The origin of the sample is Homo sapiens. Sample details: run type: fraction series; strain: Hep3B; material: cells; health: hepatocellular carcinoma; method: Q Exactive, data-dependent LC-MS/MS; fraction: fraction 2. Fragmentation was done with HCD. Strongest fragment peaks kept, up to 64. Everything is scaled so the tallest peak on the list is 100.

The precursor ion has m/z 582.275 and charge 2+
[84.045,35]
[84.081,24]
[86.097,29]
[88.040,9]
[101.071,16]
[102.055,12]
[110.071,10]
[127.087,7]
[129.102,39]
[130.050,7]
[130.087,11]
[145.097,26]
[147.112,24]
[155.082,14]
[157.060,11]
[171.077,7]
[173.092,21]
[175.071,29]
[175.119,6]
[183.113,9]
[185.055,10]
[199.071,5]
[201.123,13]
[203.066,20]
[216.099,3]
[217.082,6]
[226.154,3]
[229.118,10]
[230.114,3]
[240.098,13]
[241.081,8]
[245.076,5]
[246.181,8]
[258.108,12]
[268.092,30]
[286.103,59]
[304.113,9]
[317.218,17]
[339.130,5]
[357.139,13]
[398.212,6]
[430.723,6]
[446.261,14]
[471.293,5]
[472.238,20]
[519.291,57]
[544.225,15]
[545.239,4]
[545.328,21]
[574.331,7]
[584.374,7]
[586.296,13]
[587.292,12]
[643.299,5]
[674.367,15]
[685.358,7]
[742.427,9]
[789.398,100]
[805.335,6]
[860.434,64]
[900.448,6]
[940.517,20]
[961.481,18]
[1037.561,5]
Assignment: DSTAN(+0.98)EVEAVK, probability 99%
Modifications: deamidation on N5
Share of listed intensity explained: 65%
Bonds covered: 9 of 10
Protein match: Protein disulfide-isomerase (P4HB, P07237)
Species: Homo sapiens
Measured neutral mass: 1162.535 Da
Residues whose order the peaks leave open: D1-S2
Labelled peaks: y7 789.398 | y8 860.434 | b3-H2O 286.103 | y1-H2O 129.102 | imm E-H2O 84.045 | a2 175.071 | int. TA-CO 145.097 | y1 147.112 | imm K-NH3 84.081 | y5 545.328 | int. TA 173.092 | y9-H2O++ 472.238 | b2 203.066 | y9 961.481 | y3 317.218 | y6 674.367 | y4 446.261 | int. TA-H2O 155.082 | b4-H2O 357.139 | int. EV-CO 201.123 | imm E 102.055 | y1-NH3 130.087 | b2-H2O 185.055 | int. EV 229.118 | a1 88.040 | b3 304.113 | y2 246.181 | int. N(+0.98)E-CO 217.082 | y8++ 430.723 | int. N(+0.98)E 245.076